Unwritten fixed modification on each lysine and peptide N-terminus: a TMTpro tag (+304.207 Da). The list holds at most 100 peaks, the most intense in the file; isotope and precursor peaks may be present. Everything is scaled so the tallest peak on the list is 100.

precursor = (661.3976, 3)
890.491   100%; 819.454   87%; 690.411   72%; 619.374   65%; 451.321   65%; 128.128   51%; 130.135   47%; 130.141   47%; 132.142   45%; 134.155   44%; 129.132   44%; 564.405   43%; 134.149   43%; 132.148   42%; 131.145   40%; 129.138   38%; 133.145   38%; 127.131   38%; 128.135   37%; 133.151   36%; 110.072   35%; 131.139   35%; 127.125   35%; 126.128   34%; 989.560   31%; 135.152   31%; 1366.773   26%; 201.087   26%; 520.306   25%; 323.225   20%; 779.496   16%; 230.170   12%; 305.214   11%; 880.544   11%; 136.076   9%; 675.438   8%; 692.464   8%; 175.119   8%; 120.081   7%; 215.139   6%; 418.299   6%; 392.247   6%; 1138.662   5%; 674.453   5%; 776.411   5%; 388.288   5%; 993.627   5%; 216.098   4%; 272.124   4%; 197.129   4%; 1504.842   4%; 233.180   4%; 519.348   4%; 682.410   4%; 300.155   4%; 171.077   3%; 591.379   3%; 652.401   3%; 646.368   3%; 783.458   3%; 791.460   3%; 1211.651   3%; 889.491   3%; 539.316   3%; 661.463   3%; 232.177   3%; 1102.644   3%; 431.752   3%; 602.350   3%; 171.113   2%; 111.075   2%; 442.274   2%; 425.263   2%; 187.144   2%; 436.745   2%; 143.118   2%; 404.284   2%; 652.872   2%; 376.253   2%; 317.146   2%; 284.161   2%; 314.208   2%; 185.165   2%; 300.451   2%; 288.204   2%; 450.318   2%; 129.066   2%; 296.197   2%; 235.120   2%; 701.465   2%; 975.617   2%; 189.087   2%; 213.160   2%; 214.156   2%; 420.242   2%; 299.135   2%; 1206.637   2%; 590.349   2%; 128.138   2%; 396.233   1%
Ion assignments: 451.321 [y1 +K], 564.405 [y2 +L], 692.464 [y3 +Q], 779.496 [y4 +S], 880.544 [y5 +T], 993.627 [y6 +L], 682.410 [y10(2+)], 392.247 [b1 +S], 520.306 [b2 +Q], 619.374 [b3 +V], 690.411 [b4 +A], 819.454 [b5 +E], 890.491 [b6 +A], 989.560 [b7 +V], 1102.644 [b8 +L], 674.453 [y3-H2O], 675.438 [y3-NH3], 975.617 [y6-H2O], 602.350 [b3-NH3], 591.379 [a3], 791.460 [a5], 143.118 [internal VA-CO], 171.077 [internal TS-H2O], 171.113 [internal VA], 185.165 [internal VL-CO], 187.144 [internal LT-CO], 189.087 [internal TS], 197.129 [internal LT-H2O], 201.087 [internal AE], 213.160 [internal VL], 215.139 [internal LT], 216.098 [internal SQ], 272.124 [internal AEA], 296.197 [internal VLT-H2O], 299.135 [internal TSQ-H2O], 300.155 [internal VAE], 314.208 [internal VLT], 317.146 [internal TSQ], 305.214 [whole tag], 126.128 [reporter], 127.125 [reporter], 127.131 [reporter], 128.128 [reporter], 128.135 [reporter], 128.138 [reporter], 129.132 [reporter], 129.138 [reporter], 130.135 [reporter], 130.141 [reporter], 131.139 [reporter], 131.145 [reporter], 132.142 [reporter], 132.148 [reporter], 133.145 [reporter], 133.151 [reporter], 134.149 [reporter], 134.155 [reporter], 135.152 [reporter]
Best hit: SQVAEAVLTSQLK (99%)
Calculated monoisotopic mass: 1981.1705 Da
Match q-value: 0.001
Protein's organism: Homo sapiens
Order not fixed by the main ion series: none

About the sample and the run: The sample was taken from Homo sapiens. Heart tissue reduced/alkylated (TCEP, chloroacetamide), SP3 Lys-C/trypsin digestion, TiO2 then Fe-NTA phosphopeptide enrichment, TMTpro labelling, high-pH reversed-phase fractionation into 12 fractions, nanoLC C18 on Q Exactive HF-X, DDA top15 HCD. Enzyme: trypsin. Instrument = Q Exactive HF-X. Note that fragments of known charge are reported as if singly charged.